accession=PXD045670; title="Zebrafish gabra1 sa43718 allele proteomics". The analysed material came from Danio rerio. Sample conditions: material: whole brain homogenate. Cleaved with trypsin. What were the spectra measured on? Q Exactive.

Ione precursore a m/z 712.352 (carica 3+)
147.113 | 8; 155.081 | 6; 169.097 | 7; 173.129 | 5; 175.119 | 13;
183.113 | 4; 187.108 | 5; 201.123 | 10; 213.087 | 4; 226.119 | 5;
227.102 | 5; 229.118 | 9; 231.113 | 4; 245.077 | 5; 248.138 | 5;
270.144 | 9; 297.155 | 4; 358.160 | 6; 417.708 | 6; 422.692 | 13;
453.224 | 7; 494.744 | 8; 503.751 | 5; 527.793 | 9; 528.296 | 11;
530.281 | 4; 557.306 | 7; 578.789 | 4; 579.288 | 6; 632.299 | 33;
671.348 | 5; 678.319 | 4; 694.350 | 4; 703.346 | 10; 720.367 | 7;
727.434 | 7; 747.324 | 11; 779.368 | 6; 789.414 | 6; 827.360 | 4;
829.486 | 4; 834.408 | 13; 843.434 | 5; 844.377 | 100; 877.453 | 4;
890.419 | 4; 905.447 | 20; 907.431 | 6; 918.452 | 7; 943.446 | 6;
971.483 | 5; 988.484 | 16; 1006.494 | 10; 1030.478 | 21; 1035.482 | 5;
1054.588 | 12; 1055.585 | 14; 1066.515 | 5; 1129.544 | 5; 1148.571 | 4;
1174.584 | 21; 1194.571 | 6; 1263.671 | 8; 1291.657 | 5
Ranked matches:
1) ALRTDYNATVSVPDSSGPER - secure
PTMs: none; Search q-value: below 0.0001; Protein: Heterogeneous nuclear ribonucleoprotein K (hnrnpk, F1QWB4); Protein's organism: Danio rerio; Residues the ladder does not order: A1-D5, S15-E19
Fragment assignments: 844.377 (y(8)) | 632.299 (y(6)) | 1030.478 (y(10)) | 1174.584 (b(11)-H2O) | 905.447 (b(8)) | 988.484 (b(9)-H2O) | 834.408 (b(7)) | 175.119 (y(1)) | 422.692 (y(8)^2) | 747.324 (y(7)) | 1006.494 (b(9)) | 201.123 (internal TV) | 703.346 (b(6)-NH3) | 494.744 (b(9)-H2O^2) | 1263.671 (a(12)) | 169.097 (internal VS-H2O) | 453.224 (b(8)^2) | 557.306 (b(5)) | 720.367 (b(6)) | 907.431 (b(18)-H2O^2) | 155.081 (internal GP) | 417.708 (b(7)^2) | 943.446 (y(9)) | 187.108 (internal VS) | 227.102 (internal PE) | 503.751 (b(9)^2) | 1291.657 (b(12)) | 173.129 (internal TV-CO) | 1129.544 (y(11)) | 183.113 (internal TV-H2O) | 877.453 (a(8)) | 213.087 (internal PD)